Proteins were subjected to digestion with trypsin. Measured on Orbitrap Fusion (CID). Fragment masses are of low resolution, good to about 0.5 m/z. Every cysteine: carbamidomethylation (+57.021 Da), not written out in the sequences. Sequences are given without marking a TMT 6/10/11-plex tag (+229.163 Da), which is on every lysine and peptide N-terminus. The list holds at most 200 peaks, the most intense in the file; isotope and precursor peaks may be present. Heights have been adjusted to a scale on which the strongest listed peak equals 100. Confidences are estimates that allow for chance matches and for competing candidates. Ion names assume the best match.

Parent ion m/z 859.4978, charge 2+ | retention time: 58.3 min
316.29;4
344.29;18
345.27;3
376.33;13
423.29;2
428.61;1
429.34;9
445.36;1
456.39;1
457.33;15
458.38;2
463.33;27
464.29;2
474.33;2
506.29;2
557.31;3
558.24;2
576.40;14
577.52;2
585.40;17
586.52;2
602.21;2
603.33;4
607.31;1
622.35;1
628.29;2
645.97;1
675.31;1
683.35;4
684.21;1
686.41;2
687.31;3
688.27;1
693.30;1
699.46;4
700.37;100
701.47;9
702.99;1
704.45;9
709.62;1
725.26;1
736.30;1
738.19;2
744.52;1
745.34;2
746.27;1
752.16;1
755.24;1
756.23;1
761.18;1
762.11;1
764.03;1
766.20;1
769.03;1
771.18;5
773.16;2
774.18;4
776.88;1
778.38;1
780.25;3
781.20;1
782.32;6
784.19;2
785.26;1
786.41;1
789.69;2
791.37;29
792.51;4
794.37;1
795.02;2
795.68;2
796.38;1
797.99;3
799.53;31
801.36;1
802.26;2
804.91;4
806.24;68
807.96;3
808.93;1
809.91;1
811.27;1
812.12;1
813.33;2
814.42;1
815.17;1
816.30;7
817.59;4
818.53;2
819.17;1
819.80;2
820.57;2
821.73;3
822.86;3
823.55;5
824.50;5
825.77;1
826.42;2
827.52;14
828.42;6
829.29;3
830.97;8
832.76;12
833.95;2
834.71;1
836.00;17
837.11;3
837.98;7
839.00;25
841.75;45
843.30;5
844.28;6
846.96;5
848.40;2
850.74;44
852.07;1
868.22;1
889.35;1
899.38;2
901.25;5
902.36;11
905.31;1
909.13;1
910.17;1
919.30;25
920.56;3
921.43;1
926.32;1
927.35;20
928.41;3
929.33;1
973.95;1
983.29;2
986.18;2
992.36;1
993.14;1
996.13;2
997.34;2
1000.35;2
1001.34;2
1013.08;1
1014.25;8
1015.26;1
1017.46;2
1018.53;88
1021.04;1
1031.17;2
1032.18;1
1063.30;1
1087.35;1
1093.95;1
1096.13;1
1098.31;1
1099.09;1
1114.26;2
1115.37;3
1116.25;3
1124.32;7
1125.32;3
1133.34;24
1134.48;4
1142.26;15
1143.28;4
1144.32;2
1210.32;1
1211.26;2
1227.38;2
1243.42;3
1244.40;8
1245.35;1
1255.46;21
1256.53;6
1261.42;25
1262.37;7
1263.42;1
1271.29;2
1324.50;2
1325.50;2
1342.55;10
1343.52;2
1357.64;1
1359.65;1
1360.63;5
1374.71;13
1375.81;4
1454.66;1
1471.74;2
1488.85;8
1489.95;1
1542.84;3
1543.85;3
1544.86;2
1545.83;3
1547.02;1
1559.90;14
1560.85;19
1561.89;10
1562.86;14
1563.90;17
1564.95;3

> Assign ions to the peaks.
376.33 [y1]; 463.33 [y2]; 576.40 [y3]; 704.45 [y4]; 791.37 [y5]; 919.30 [y6]; 1018.53 [y7]; 1133.34 [y8]; 1261.42 [y9]; 1374.71 [y10]; 344.29 [b1]; 457.33 [b2]; 585.40 [b3]; 700.37 [b4]; 799.53 [b5]; 927.35 [b6]; 1014.25 [b7]; 1255.46 [b9]; 1342.55 [b10]; 687.31 [y4-NH3]; 902.36 [y6-NH3]; 683.35 [b4-NH3]; 782.32 [b5-NH3]; 316.29 [a1]; 429.34 [a2]; 557.31 [a3]; 850.74 [p-H2O 2+]; 458.38 [b2 isotope]; 464.29 [y2 isotope]; 577.52 [y3 isotope]; 586.52 [b3 isotope]; 684.21 [b4-NH3 isotope]; 688.27 [y4-NH3 isotope]; 701.47 [b4 isotope]; 792.51 [y5 isotope]; 928.41 [b6 isotope]; 1015.26 [b7 isotope]; 1134.48 [y8 isotope]; 1256.53 [b9 isotope]; 1262.37 [y9 isotope]; 1343.52 [b10 isotope]; 1375.81 [y10 isotope]

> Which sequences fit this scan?
1. NIQDVQSQISK (prob. 0.99)

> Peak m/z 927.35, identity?
m/z 927.35 is b6: the first 6 residues (NIQDVQ), charge 1+.